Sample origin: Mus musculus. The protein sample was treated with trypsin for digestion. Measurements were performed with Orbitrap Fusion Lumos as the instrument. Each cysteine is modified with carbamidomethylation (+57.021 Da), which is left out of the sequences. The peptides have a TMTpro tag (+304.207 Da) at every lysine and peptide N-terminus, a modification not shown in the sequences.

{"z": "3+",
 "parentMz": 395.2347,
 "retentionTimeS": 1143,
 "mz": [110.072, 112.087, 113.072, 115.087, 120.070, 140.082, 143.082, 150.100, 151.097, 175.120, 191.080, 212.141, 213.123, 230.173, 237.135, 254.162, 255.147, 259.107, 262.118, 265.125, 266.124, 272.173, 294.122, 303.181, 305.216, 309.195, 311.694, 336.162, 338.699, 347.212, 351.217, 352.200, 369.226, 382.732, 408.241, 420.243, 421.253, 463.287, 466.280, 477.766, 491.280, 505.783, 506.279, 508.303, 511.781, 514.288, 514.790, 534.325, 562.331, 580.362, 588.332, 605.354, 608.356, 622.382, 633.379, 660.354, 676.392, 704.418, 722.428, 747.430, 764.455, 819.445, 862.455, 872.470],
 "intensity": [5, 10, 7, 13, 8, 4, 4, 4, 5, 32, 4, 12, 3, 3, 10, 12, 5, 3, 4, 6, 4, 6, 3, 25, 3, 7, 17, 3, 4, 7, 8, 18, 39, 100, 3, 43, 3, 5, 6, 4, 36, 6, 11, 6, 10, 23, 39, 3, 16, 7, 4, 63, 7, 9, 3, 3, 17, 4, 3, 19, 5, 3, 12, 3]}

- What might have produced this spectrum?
  DAAPRPPR (0.99)

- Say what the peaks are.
  175.120: y1, 272.173: y2, 369.226: y3, 622.382: y5, 311.694: y5 2+, 347.212: y6 2+, 764.455: y7, 382.732: y7 2+, 420.243: b1, 491.280: b2, 408.241: b5 2+, 254.162: y2-H2O, 255.147: y2-NH3, 351.217: y3-H2O, 352.200: y3-NH3, 508.303: y4-NH3, 605.354: y5-NH3, 303.181: y5-NH3 2+, 676.392: y6-NH3, 338.699: y6-NH3 2+, 747.430: y7-NH3, 463.287: a2, 534.325: a3, 115.087: int. AA-CO, 143.082: int. AA, 112.087: imm. R-NH3, 305.216: whole tag

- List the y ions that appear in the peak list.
  y1, y2, y3, y5, y6 and y7.

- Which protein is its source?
  Protein C-mannosyl-transferase DPY19L1 (Dpy19l1, A6X919), residues 11 to 18.